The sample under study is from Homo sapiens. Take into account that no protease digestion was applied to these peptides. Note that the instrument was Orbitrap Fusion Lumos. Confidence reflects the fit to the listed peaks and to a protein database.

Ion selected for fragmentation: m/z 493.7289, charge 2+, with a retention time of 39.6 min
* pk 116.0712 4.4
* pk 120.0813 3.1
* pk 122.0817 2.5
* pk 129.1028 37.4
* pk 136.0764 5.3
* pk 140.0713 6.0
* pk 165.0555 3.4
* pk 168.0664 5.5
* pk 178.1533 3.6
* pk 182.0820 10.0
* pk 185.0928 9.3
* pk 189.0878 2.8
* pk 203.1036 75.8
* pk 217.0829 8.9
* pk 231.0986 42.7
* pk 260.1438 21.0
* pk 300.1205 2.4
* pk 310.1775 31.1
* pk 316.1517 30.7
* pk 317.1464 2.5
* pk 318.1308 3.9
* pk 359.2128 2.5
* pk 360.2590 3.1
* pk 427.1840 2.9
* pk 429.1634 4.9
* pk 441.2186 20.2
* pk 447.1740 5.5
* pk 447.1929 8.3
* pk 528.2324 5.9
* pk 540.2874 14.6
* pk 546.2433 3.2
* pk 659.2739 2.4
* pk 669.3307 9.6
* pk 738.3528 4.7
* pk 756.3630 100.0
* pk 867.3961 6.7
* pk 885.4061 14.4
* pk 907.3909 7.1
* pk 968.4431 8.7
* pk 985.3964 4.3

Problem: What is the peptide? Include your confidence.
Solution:
1. TESEVMKY | 99%

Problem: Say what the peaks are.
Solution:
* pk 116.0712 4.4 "unassigned"
* pk 120.0813 3.1 "unassigned"
* pk 122.0817 2.5 "unassigned"
* pk 129.1028 37.4 "unassigned"
* pk 136.0764 5.3 "immonium Y"
* pk 140.0713 6.0 "unassigned"
* pk 165.0555 3.4 "unassigned"
* pk 168.0664 5.5 "unassigned"
* pk 178.1533 3.6 "unassigned"
* pk 182.0820 10.0 "y1"
* pk 185.0928 9.3 "unassigned"
* pk 189.0878 2.8 "internal-ES-CO"
* pk 203.1036 75.8 "a2"
* pk 217.0829 8.9 "internal-ES"
* pk 231.0986 42.7 "b2"
* pk 260.1438 21.0 "internal-MK"
* pk 300.1205 2.4 "b3-H2O"
* pk 310.1775 31.1 "y2"
* pk 316.1517 30.7 "internal-SEV"
* pk 317.1464 2.5 "unassigned"
* pk 318.1308 3.9 "b3"
* pk 359.2128 2.5 "internal-VMK"
* pk 360.2590 3.1 "unassigned"
* pk 427.1840 2.9 "unassigned"
* pk 429.1634 4.9 "b4-H2O"
* pk 441.2186 20.2 "y3"
* pk 447.1740 5.5 "b4"
* pk 447.1929 8.3 "internal-SEVM"
* pk 528.2324 5.9 "b5-H2O"
* pk 540.2874 14.6 "y4"
* pk 546.2433 3.2 "b5"
* pk 659.2739 2.4 "b6-H2O"
* pk 669.3307 9.6 "y5"
* pk 738.3528 4.7 "y6-H2O"
* pk 756.3630 100.0 "y6"
* pk 867.3961 6.7 "y7-H2O"
* pk 885.4061 14.4 "y7"
* pk 907.3909 7.1 "unassigned"
* pk 968.4431 8.7 "unassigned"
* pk 985.3964 4.3 "unassigned"

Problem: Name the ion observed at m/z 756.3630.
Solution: mz=756.3630; ion=y6; description=the last 6 residues (SEVMKY), charge 1+